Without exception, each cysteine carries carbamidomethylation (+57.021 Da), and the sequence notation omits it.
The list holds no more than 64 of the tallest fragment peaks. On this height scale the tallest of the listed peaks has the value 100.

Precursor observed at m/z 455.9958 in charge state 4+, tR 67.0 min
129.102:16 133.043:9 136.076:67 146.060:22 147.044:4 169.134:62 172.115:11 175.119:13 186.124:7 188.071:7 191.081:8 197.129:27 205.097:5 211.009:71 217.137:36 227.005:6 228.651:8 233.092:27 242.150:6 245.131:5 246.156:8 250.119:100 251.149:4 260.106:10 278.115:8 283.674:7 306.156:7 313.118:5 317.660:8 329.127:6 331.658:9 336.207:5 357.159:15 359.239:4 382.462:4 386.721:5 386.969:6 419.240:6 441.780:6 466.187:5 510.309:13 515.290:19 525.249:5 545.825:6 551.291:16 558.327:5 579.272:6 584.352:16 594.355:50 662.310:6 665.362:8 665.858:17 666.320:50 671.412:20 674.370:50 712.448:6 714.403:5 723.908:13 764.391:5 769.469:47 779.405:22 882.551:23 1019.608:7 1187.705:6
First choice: NYPVCPAHLGKQPIAR 99%
Modified residues: only the fixed ones | Calculated monoisotopic mass: 1819.9516 Da | Precursor error: +1.4 ppm | Share of listed intensity explained: 65% | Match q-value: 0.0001 | Species: Arabidopsis thaliana | Observed mass: 1819.954 Da
Ion assignments: 133.043 [immonium C(cam)], 136.076 [immonium Y], 169.134 [PV-CO internal], 175.119 [y1], 186.124 [GK internal], 197.129 [PV internal], 228.651 [y4(2+)], 246.156 [y2], 250.119 [a2], 251.149 [HL internal], 260.106 [b2-H2O], 278.115 [b2], 306.156 [PAH internal], 329.127 [CPA internal], 357.159 [b3-H2O], 359.239 [y3], 386.721 [y14(4+)], 386.969 [y14(4+)+i], 419.240 [PAHL internal], 441.780 [y8(2+)], 466.187 [CPAH internal], 510.309 [y9(2+)], 515.290 [y14(3+)], 525.249 [PVCPA internal], 545.825 [y10(2+)], 584.352 [y5], 594.355 [y11(2+)], 662.310 [PVCPAH internal], 665.858 [y12-NH3(2+)], 674.370 [y12(2+)], 712.448 [y6], 723.908 [y13(2+)], 769.469 [y7], 779.405 [b14-H2O(2+)], 882.551 [y8], 1019.608 [y9], 1187.705 [y11]

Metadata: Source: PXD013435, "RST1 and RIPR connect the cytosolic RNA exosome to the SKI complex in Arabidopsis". Sampled organism(s): Arabidopsis thaliana. Co-immunoprecipitation proteomics in Arabidopsis flower buds to identify partners of the cytosolic RNA exosome. GFP-tagged RST1, RIPR, RRP41, RRP45B/CER7 and RRP45A were used as baits, compared with control IPs (wild type or free GFP with anti-GFP antibodies, and anti-HA IPs). Conditions of this sample: strain: Col-0; material: flower buds. Proteolysis: trypsin. Mass spectrometer used: Q Exactive.